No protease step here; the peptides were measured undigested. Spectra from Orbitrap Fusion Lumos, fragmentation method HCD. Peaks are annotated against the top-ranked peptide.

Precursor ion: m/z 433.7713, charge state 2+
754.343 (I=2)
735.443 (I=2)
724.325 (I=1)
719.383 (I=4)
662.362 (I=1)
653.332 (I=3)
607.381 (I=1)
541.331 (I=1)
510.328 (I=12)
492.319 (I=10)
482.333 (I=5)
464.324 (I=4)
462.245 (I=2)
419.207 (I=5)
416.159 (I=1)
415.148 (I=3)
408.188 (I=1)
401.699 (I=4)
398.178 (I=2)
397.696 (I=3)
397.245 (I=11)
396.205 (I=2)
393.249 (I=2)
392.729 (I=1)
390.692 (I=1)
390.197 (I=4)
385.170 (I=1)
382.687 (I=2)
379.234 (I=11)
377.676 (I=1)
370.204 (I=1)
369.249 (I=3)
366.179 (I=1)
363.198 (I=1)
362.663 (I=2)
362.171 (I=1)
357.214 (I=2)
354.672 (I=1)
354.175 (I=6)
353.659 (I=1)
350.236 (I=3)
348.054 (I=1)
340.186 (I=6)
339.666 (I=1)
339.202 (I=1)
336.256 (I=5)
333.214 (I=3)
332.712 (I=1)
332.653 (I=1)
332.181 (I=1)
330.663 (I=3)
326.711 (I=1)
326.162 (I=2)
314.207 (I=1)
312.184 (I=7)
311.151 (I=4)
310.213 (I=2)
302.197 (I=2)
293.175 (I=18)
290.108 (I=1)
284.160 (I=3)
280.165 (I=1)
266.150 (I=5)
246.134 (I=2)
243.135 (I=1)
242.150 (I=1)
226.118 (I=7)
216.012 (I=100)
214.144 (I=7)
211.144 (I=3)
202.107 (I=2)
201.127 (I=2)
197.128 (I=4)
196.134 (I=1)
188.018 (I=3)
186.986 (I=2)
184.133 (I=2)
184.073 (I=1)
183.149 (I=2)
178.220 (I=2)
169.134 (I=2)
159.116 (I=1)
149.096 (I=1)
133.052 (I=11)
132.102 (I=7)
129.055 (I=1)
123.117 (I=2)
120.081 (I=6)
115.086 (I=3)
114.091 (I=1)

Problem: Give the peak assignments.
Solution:
114.091 y1-H2O
132.102 y1
183.149 a2
211.144 b2
242.150 y2-H2O
243.135 y2-NH3
310.213 b3
339.202 y3-H2O
340.186 y3-NH3
357.214 y3
369.249 a4
379.234 b4-H2O
397.245 b4
482.333 a5
492.319 b5-H2O
510.328 b5
607.381 b6
735.443 b7

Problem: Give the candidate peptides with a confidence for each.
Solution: LPVSLPQI, near certain

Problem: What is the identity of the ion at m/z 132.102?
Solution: The ion at m/z 132.102 is y1, corresponding to the last residue (I), charge 1+.